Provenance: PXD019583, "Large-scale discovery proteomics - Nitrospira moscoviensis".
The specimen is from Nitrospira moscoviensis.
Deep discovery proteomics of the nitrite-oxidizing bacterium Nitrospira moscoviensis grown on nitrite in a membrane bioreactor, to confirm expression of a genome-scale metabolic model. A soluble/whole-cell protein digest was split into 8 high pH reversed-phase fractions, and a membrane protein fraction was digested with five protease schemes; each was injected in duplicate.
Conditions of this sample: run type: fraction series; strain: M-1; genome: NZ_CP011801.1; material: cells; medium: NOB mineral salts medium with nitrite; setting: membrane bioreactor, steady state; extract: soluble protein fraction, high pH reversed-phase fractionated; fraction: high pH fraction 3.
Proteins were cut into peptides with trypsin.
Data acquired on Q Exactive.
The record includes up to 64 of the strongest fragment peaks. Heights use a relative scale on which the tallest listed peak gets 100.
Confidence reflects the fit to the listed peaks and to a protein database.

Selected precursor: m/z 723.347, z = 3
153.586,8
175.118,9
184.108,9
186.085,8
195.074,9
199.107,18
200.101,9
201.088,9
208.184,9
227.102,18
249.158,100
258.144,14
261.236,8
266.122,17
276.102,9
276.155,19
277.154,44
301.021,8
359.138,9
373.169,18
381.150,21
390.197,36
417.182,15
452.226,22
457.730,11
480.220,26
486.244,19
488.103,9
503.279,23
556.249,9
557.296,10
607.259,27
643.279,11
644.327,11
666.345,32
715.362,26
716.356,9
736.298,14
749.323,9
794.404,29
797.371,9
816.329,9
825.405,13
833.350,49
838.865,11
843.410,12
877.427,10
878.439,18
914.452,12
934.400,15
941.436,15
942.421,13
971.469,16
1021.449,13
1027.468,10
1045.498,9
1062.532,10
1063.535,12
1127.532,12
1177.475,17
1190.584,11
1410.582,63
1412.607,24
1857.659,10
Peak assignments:
276.155: y_2
390.197: y_3
503.279: y_4
666.345: y_5
794.404: y_7
941.436: y_8
258.144: b_5^2
644.327: b_6
715.362: b_7
843.410: b_8
914.452: b_9
457.730: b_9^2
971.469: b_10
486.244: b_10^2
373.169: y_3-NH3
825.405: b_8-H2O
186.085: int GAG
200.101: int AGA
276.102: int M[Oxidation]GA
Matches:
  GTLKDEAQAGAGQM[Oxidation]GAYLNEK | secure
Formula: C90H146N26O34S | Monoisotopic mass: 2167.0215 Da | Share of listed intensity explained: 30% | Source protein: Light-independent protochlorophyllide reductase subunit B-like C-terminal domain-containing protein (NITMOv2_0340, A0A0K2G743) | Protein's organism: Nitrospira moscoviensis | Neutral mass: 2167.019 Da | Residues whose order the peaks leave open: G1-D5, A11-Q13, G15-A16, E20-K21